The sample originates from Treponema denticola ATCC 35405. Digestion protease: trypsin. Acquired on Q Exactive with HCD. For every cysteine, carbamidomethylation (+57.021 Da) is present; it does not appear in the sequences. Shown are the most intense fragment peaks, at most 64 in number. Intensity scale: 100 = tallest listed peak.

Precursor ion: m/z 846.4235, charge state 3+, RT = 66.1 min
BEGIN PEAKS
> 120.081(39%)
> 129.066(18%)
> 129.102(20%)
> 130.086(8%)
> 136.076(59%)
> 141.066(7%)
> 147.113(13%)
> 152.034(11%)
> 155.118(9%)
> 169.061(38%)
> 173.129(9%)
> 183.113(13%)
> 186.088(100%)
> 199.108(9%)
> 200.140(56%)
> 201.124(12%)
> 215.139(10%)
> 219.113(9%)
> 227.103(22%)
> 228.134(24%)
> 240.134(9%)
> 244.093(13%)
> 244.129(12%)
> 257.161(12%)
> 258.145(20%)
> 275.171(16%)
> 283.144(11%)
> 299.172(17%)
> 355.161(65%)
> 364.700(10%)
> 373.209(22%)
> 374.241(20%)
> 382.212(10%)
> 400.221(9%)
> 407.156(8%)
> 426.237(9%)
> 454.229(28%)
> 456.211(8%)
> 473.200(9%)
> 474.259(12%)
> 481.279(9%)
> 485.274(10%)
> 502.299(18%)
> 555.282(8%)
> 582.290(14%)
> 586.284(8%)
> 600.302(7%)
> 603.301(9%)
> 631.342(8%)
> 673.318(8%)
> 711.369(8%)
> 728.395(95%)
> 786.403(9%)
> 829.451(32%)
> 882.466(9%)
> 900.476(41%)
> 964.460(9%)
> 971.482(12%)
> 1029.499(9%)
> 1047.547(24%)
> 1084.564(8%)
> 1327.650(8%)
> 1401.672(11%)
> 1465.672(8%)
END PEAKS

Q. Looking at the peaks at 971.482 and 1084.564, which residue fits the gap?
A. The two peaks differ by 113.082; this matches leucine or isoleucine (L/I), residue mass 113.084.

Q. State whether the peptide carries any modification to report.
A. No reportable modification.

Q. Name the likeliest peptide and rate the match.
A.
1) GQLTVNDKDINEYFATPEQVQK [99%]

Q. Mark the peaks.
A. 147.11 (y1+ +K); 275.17 (y2+ +Q); 374.24 (y3+ +V); 502.30 (y4+ +Q); 631.34 (y5+ +E); 728.40 (y6+ +P); 364.70 (y6++); 900.48 (y8+ +AT); 1047.55 (y9+ +F); 186.09 (b2+ +GQ); 299.17 (b3+ +L); 400.22 (b4+ +T); 971.48 (b9+); 1084.56 (b10+ +I); 1327.65 (b12+ +NE); 129.10 (y1-H2O+); 130.09 (y1-NH3+); 257.16 (y2-H2O+); 258.15 (y2-NH3+); 485.27 (y4-NH3+); 711.37 (y6-NH3+); 882.47 (y8-H2O+); 169.06 (b2-NH3+); 382.21 (b4-H2O+); 481.28 (b5-H2O+); 173.13 (int. TV-CO); 183.11 (int. TV-H2O); 199.11 (int. TP); 201.12 (int. TV); 215.14 (int. LT); 219.11 (int. FA); 227.10 (int. PE); 244.09 (int. NE); 244.13 (int. DK); 355.16 (int. PEQ); 407.16 (int. NEY); 454.23 (int. PEQV); 456.21 (int. TPEQ); 473.20 (int. NDKD); 582.29 (int. PEQVQ); 120.08 (F immonium); 136.08 (Y immonium)
Likely co-fragmented peptide: NIGDESIM[Oxidation]TIETPEK (2+, m/z 846.90): 228.13 (b2+); 373.21 (y3+); 474.26 (y4+); 603.30 (y5+); 964.46 (y8+); 1465.67 (y13+)